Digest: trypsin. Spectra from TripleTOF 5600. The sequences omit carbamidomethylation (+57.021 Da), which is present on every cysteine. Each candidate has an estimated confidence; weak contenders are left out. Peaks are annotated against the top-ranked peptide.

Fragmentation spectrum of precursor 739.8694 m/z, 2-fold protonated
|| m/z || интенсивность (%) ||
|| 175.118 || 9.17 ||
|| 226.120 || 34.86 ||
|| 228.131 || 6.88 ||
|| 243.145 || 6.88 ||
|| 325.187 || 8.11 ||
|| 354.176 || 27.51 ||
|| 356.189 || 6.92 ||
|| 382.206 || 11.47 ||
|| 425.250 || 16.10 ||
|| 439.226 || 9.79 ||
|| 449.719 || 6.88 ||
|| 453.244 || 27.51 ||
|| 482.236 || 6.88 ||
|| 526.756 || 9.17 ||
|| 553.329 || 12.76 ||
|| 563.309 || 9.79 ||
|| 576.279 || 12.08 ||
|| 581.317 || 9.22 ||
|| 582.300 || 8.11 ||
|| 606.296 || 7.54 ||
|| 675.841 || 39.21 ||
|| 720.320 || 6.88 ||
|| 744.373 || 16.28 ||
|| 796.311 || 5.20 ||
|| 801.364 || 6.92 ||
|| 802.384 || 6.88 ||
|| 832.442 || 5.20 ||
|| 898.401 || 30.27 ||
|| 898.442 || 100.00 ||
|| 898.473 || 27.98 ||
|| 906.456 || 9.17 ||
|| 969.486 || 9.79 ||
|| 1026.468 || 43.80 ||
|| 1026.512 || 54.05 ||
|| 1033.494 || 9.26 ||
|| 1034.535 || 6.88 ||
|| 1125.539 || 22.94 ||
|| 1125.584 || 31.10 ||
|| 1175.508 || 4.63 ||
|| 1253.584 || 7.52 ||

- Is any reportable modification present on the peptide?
  No reportable modification.

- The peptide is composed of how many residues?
  Length: 18 residues.

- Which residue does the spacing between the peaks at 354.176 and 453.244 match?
  The gap equals 99.068 and corresponds to valine (V), which has a residue mass of 99.068.

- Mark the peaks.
  y1 = 175.118; b3 = 226.120; int PGAV = 325.187; b5 = 354.176; a6 = 425.250; y10++ = 449.719; b6 = 453.244; y6 = 576.279; b8 = 581.317; y16++ = 675.841; y8 = 744.373; b11 = 832.442; y10 = 898.442; y11 = 969.486; y12 = 1026.512; y13 = 1125.584

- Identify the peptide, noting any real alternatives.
  GAPGAVGAPGPAGATGDR, 99%

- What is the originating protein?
  Collagen alpha-2(I) chain (COL1A2, P08123), residues 676 to 693.

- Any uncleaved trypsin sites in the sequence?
  None were missed.